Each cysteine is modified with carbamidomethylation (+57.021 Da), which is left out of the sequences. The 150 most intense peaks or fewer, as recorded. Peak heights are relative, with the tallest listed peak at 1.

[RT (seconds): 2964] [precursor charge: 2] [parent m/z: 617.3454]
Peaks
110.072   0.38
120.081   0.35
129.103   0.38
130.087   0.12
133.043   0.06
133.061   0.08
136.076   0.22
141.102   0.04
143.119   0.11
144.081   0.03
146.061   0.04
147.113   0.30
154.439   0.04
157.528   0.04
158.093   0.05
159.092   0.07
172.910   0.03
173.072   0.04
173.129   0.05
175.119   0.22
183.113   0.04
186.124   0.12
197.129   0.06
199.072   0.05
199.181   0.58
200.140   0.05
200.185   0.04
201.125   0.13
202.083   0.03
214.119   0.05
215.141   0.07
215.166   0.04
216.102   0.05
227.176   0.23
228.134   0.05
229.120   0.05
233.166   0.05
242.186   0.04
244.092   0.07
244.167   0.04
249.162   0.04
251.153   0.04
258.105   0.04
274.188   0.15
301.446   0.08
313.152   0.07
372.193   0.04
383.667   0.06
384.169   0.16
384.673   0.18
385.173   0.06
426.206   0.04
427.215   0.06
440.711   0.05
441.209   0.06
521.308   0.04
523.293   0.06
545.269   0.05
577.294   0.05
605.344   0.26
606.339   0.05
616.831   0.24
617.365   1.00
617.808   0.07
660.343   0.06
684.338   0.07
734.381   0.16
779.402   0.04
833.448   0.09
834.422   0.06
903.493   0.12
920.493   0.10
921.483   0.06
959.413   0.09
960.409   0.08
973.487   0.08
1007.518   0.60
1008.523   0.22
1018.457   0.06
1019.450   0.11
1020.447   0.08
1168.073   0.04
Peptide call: LISSVEPVSFR
Match probability: 0.99
Chemical formula: C56H92N14O17
Theoretical neutral mass: 1232.6765 Da
Error: -0.2 ppm
Matched intensity: 30%
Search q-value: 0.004
From protein: Serine/threonine-protein phosphatase 6 regulatory subunit 2 isoform X1 (ppp6r2b, A0AC58HWN3)
Annotation: 175.119: y1; 605.344: y5; 734.381: y6; 833.448: y7; 920.493: y8; 1007.518: y9; 227.176: b2; 158.093: y1-NH3; 199.181: a2; 120.081: immonium F; 200.185: a2 isotope; 1008.523: y9 isotope

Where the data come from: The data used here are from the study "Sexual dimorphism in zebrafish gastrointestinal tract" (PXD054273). Sample organism: Danio rerio. Recorded for this sample: material: gastrointestinal tract. Proteins were subjected to digestion with trypsin. MS/MS on Q Exactive HF, fragmentation by HCD.